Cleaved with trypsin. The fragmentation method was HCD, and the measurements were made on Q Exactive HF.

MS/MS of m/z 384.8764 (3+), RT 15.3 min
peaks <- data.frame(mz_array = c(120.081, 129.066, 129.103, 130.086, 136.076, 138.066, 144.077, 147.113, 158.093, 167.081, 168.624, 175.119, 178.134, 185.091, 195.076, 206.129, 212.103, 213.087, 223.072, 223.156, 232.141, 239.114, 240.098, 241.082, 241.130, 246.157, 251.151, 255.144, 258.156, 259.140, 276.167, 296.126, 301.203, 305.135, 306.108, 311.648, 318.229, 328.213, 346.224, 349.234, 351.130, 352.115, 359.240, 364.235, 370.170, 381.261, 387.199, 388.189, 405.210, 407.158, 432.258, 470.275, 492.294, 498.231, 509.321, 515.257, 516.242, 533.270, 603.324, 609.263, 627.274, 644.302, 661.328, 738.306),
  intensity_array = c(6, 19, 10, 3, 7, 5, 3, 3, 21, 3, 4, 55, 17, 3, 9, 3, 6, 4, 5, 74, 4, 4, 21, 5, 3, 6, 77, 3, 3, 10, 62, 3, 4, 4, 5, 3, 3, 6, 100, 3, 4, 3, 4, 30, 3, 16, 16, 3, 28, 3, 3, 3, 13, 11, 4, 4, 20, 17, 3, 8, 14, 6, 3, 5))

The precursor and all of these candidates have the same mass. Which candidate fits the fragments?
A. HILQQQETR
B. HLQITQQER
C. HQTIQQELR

HILQQQETR (A). Count of matched b and y ions: 8 for A, 4 for B and 1 for C.

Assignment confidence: 0.99
Fragment annotation: 158.093 [y(1)-NH3] | 175.119 [y(1)] | 223.156 [a(2)] | 251.151 [b(2)] | 258.156 [y(2)-H2O] | 259.140 [y(2)-NH3] | 276.167 [y(2)] | 346.224 [b(3)-H2O] | 364.235 [b(3)] | 387.199 [y(3)-H2O] | 405.210 [y(3)] | 492.294 [b(4)] | 515.257 [y(4)-H2O] | 516.242 [y(4)-NH3] | 533.270 [y(4)] | 603.324 [b(5)-NH3] | 644.302 [y(5)-NH3] | 661.328 [y(5)]